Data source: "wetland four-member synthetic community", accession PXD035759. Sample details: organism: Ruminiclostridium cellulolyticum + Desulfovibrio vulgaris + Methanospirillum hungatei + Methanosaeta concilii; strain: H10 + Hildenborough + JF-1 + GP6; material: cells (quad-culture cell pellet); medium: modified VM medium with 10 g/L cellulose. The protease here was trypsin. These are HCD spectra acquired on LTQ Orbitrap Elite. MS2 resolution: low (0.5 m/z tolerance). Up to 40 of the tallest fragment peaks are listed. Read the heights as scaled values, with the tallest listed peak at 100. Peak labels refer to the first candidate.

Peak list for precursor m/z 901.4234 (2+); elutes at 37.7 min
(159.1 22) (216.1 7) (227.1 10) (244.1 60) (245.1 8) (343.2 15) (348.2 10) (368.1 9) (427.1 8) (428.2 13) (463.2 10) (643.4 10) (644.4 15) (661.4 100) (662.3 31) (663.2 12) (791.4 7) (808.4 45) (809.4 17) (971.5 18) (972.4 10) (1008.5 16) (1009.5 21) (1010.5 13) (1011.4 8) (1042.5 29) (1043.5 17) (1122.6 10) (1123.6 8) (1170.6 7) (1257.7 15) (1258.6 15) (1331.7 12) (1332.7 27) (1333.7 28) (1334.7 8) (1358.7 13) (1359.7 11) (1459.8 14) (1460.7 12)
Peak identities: 227.1 is b2-NH3; 244.1 is b2; 343.2 is b3; 348.2 is y3; 463.2 is y4; 643.4 is y6-H2O; 644.4 is y6-NH3; 661.4 is y6; 662.3 is y6 13C; 791.4 is y7-NH3; 808.4 is y7; 809.4 is y7 13C; 971.5 is y8; 972.4 is y8 13C; 1042.5 is y9; 1043.5 is y9 13C; 1170.6 is y10; 1257.7 is y11; 1358.7 is y12; 1359.7 is y12 13C; 1459.8 is y13; 1460.7 is y13 13C
Proposed sequence: WGVTTSQAYFPTDNSK
How sure: confident
PTMs: none
Formula: C81H116N20O27
Theoretical neutral mass: 1800.8319 Da
Precursor mass error: +0.2 ppm
Intensity explained: 66%
Species: Ruminiclostridium cellulolyticum